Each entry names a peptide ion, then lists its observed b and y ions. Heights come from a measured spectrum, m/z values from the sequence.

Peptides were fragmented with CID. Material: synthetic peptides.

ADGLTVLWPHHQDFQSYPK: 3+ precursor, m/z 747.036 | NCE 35
m=244.093;h=7 (b(3)) / m=244.166;h=7 (y(2)) / m=247.634;h=1 (y(4)^2) / m=357.177;h=5 (b(4)) / m=385.198;h=1 (y(6)^2)
m=407.229;h=1 (y(3)) / m=442.711;h=1 (y(7)^2) / m=458.225;h=3 (b(5)) / m=494.261;h=2 (y(4)) / m=506.740;h=1 (y(8)^2)
m=557.293;h=5 (b(6)) / m=575.270;h=4 (y(9)^2) / m=614.317;h=6 (b(11)^2) / m=643.799;h=12 (y(10)^2) / m=670.377;h=12 (b(7))
m=692.326;h=62 (y(11)^2) / m=735.860;h=19 (b(13)^2) / m=769.388;h=4 (y(6)) / m=785.365;h=75 (y(12)^2) / m=809.394;h=2 (b(14)^2)
m=841.907;h=100 (y(13)^2) / m=856.456;h=6 (b(8)) / m=873.423;h=1 (b(15)^2) / m=884.415;h=2 (y(7)) / m=891.442;h=70 (y(14)^2)
m=916.939;h=1 (b(16)^2) / m=953.509;h=7 (b(9)) / m=1012.473;h=2 (y(8)) / m=1046.997;h=1 (b(18)^2) / m=1084.532;h=1 (y(18)^2)
m=1090.568;h=1 (b(10)) / m=1149.532;h=2 (y(9)) / m=1286.591;h=1 (y(10)) / m=1383.644;h=2 (y(11))

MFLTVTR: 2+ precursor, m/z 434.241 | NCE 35
m=175.119;h=1 (y(1)) / m=238.645;h=1 (y(4)^2) / m=276.167;h=6 (y(2)) / m=279.116;h=47 (b(2)) / m=295.187;h=2 (y(5)^2)
m=368.721;h=1 (y(6)^2) / m=375.235;h=10 (y(3)) / m=392.200;h=18 (b(3)) / m=476.283;h=38 (y(4)) / m=493.248;h=5 (b(4))
m=589.367;h=100 (y(5)) / m=592.316;h=2 (b(5)) / m=693.364;h=1 (b(6)) / m=736.435;h=19 (y(6))

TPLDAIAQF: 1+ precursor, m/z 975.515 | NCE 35
m=294.145;h=2 (y(2)) / m=312.192;h=2 (b(3)) / m=365.182;h=2 (y(3)) / m=427.219;h=10 (b(4)) / m=478.266;h=3 (y(4))
m=498.256;h=24 (b(5)) / m=549.303;h=5 (y(5)) / m=611.340;h=72 (b(6)) / m=664.330;h=53 (y(6)) / m=682.377;h=46 (b(7))
m=777.414;h=3 (y(7)) / m=810.436;h=100 (b(8)) / m=874.467;h=2 (y(8))

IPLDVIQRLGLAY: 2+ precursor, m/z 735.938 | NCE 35
m=211.144;h=1 (b(2)) / m=253.118;h=10 (y(2)) / m=324.228;h=3 (b(3)) / m=346.708;h=1 (y(6)^2) / m=366.202;h=3 (y(3))
m=423.224;h=6 (y(4)) / m=439.255;h=14 (b(4)) / m=467.279;h=1 (y(8)^2) / m=468.287;h=12 (b(8)^2) / m=524.829;h=8 (b(9)^2)
m=536.308;h=8 (y(5)) / m=538.324;h=29 (b(5)) / m=553.340;h=76 (b(10)^2) / m=609.882;h=57 (b(11)^2) / m=645.401;h=100 (b(12)^2)
m=651.408;h=14 (b(6)) / m=679.396;h=76 (y(12)^2) / m=692.409;h=36 (y(6)) / m=779.466;h=13 (b(7)) / m=820.468;h=49 (y(7))
m=933.552;h=68 (y(8)) / m=935.567;h=42 (b(8)) / m=1032.620;h=27 (y(9)) / m=1048.651;h=44 (b(9)) / m=1105.673;h=32 (b(10))
m=1147.647;h=28 (y(10)) / m=1218.757;h=24 (b(11)) / m=1260.731;h=18 (y(11)) / m=1289.794;h=4 (b(12)) / m=1357.784;h=4 (y(12))

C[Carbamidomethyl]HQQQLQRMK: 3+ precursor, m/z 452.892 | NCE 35
m=147.113;h=2 (y(1)) / m=277.611;h=10 (b(4)^2) / m=278.153;h=5 (y(2)) / m=281.660;h=7 (y(4)^2) / m=298.097;h=29 (b(2))
m=338.202;h=14 (y(5)^2) / m=341.640;h=28 (b(5)^2) / m=398.182;h=22 (b(6)^2) / m=402.231;h=18 (y(6)^2) / m=426.155;h=33 (b(3))
m=434.254;h=29 (y(3)) / m=462.211;h=18 (b(7)^2) / m=466.261;h=28 (y(7)^2) / m=530.290;h=100 (y(8)^2) / m=540.262;h=37 (b(8)^2)
m=554.214;h=18 (b(4)) / m=562.313;h=63 (y(4)) / m=598.819;h=34 (y(9)^2) / m=605.782;h=29 (b(9)^2) / m=675.397;h=28 (y(5))
m=682.273;h=16 (b(5)) / m=795.357;h=1 (b(6)) / m=803.456;h=2 (y(6)) / m=923.415;h=1 (b(7))

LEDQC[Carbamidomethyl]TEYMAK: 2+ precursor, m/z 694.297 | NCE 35
m=218.150;h=9 (y(2)) / m=243.134;h=33 (b(2)) / m=321.152;h=3 (y(5)^2) / m=349.190;h=9 (y(3)) / m=358.161;h=22 (b(3))
m=451.691;h=10 (y(7)^2) / m=486.219;h=25 (b(4)) / m=512.254;h=45 (y(4)) / m=573.234;h=59 (y(9)^2) / m=637.755;h=30 (y(10)^2)
m=641.296;h=37 (y(5)) / m=646.250;h=31 (b(5)) / m=742.344;h=43 (y(6)) / m=747.298;h=18 (b(6)) / m=876.340;h=22 (b(7))
m=902.375;h=78 (y(7)) / m=1030.433;h=29 (y(8)) / m=1039.404;h=16 (b(8)) / m=1145.460;h=100 (y(9)) / m=1170.444;h=16 (b(9))
m=1241.481;h=19 (b(10)) / m=1274.503;h=7 (y(10))

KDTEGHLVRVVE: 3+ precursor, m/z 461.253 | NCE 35
m=148.060;h=6 (y(1)) / m=173.092;h=1 (b(3)^2) / m=244.129;h=2 (b(2)) / m=247.129;h=3 (y(2)) / m=266.124;h=1 (b(5)^2)
m=301.187;h=1 (y(5)^2) / m=334.654;h=17 (b(6)^2) / m=345.177;h=1 (b(3)) / m=346.197;h=1 (y(3)) / m=357.729;h=6 (y(6)^2)
m=391.196;h=8 (b(7)^2) / m=426.259;h=6 (y(7)^2) / m=440.730;h=5 (b(8)^2) / m=454.769;h=6 (y(8)^2) / m=474.219;h=4 (b(4))
m=502.298;h=9 (y(4)) / m=518.780;h=2 (b(9)^2) / m=519.291;h=3 (y(9)^2) / m=531.241;h=2 (b(5)) / m=568.315;h=4 (b(10)^2)
m=569.814;h=16 (y(10)^2) / m=601.367;h=36 (y(5)) / m=617.849;h=36 (b(11)^2) / m=627.328;h=100 (y(11)^2) / m=668.300;h=9 (b(6))
m=714.451;h=27 (y(6)) / m=781.384;h=1 (b(7)) / m=851.510;h=1 (y(7)) / m=880.452;h=1 (b(8)) / m=908.531;h=1 (y(8))
m=1037.574;h=1 (y(9))

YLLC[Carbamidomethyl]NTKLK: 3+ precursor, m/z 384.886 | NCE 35
m=147.113;h=1 (y(1)) / m=194.650;h=1 (y(3)^2) / m=245.173;h=1 (y(4)^2) / m=260.197;h=1 (y(2)) / m=277.155;h=12 (b(2))
m=302.195;h=1 (y(5)^2) / m=382.210;h=1 (y(6)^2) / m=388.292;h=1 (y(3)) / m=390.239;h=1 (b(3)) / m=438.752;h=100 (y(7)^2)
m=489.340;h=1 (y(4)) / m=495.294;h=12 (y(8)^2) / m=503.773;h=1 (b(8)^2) / m=550.269;h=1 (b(4)) / m=603.382;h=1 (y(5))
m=664.312;h=1 (b(5)) / m=763.413;h=1 (y(6)) / m=765.360;h=1 (b(6)) / m=876.497;h=1 (y(7)) / m=893.455;h=1 (b(7))